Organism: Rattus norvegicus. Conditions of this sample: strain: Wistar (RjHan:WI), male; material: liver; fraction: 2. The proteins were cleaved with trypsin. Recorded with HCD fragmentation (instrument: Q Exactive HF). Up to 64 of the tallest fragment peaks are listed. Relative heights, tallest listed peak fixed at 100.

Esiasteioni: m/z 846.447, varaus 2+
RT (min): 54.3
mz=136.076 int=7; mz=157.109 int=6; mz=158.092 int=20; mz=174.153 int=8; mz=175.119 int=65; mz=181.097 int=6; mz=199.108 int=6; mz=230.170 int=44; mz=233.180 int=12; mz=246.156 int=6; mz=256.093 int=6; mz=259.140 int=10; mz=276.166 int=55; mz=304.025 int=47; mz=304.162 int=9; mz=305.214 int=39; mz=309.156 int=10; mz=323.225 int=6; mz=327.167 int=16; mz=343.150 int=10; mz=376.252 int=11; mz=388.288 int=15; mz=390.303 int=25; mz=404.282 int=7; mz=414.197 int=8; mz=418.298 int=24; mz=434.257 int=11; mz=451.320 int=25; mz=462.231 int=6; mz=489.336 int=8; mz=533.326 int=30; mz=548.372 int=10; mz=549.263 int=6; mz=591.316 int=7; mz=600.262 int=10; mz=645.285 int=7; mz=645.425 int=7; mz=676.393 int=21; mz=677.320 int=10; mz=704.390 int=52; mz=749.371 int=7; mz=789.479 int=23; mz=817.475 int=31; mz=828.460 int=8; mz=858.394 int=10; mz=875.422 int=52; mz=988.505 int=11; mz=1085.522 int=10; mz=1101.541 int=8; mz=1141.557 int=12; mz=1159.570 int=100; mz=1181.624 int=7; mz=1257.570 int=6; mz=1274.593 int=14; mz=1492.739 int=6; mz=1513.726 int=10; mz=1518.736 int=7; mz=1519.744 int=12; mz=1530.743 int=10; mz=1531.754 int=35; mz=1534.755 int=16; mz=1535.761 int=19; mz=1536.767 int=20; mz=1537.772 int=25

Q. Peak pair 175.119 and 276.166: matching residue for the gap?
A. A gap of 101.047 fits threonine (T), residue mass 101.048.

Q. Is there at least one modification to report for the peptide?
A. Yes, this peptide has a TMTpro tag on the N-terminus.

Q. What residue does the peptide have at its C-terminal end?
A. It is arginine (R).

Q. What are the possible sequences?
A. [TMTpro]-LDGNLPTQSGETR [0.99]

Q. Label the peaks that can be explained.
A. 157.109 (y(1)-H2O), 158.092 (y(1)-NH3), 175.119 (y(1)), 181.097 (int(PT-H2O)), 199.108 (int(PT)), 259.140 (y(2)-NH3), 276.166 (y(2)), 305.214 (cleaved tag), 309.156 (int(PTQ-H2O)), 327.167 (int(PTQ)), 390.303 (a(1)), 414.197 (int(PTQS)), 418.298 (b(1)), 462.231 (y(4)), 533.326 (b(2)), 549.263 (y(5)), 600.262 (int(PTQSGE)), 676.393 (a(4)), 677.320 (y(6)), 704.390 (b(4)), 789.479 (a(5)), 817.475 (b(5)), 858.394 (y(8)-NH3), 875.422 (y(8)), 988.505 (y(9)), 1085.522 (y(10)-NH3), 1141.557 (y(11)-H2O), 1159.570 (y(11)), 1257.570 (y(12)-NH3), 1274.593 (y(12))

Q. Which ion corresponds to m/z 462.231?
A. The m/z 462.231 peak is y(4), meaning the last 4 residues (GETR), charge 1+.

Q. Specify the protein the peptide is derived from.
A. Tubulin-specific chaperone D (Tbcd, A0A8I5ZJB6), residues 170 to 182; number of other genes with the same peptide: 1.